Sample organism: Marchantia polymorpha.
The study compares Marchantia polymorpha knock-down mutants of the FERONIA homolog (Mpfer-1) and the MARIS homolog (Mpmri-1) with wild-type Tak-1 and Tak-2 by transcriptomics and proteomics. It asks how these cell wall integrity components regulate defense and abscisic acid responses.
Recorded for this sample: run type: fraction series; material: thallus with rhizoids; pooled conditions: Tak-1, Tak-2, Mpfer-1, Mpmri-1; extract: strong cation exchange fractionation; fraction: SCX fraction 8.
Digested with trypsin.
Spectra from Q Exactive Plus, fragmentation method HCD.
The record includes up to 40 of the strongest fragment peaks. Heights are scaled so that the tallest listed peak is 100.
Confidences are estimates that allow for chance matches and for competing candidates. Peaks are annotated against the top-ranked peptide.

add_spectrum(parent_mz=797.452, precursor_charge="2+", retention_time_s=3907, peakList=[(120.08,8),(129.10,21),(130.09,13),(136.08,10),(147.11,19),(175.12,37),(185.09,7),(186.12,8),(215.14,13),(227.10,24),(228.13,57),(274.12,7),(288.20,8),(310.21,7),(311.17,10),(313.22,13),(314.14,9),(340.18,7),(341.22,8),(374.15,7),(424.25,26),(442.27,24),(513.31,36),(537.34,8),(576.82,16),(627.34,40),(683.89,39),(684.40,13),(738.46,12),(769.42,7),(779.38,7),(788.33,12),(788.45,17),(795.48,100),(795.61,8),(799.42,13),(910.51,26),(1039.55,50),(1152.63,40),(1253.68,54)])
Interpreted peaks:
175.12  y1
215.14  internal IT
228.13  b3
288.20  y2
313.22  a4
341.22  b4
424.25  b5-H2O
442.27  b5
513.31  y4
537.34  b6-H2O
576.82  y10²⁺
627.34  y11²⁺
683.89  y12²⁺
684.40  b7
738.46  y6
788.45  p-H2O²⁺
795.48  y7
799.42  b8
910.51  y8
1039.55  y9
1152.63  y10
1253.68  y11
Proposed sequence: AGVITLEDGPKPQLR
Confidence: 99%
Calculated mass: 1592.8886 Da
Explained intensity: 77%
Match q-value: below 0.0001
Organism: Marchantia polymorpha
Measured neutral mass: 1592.889 Da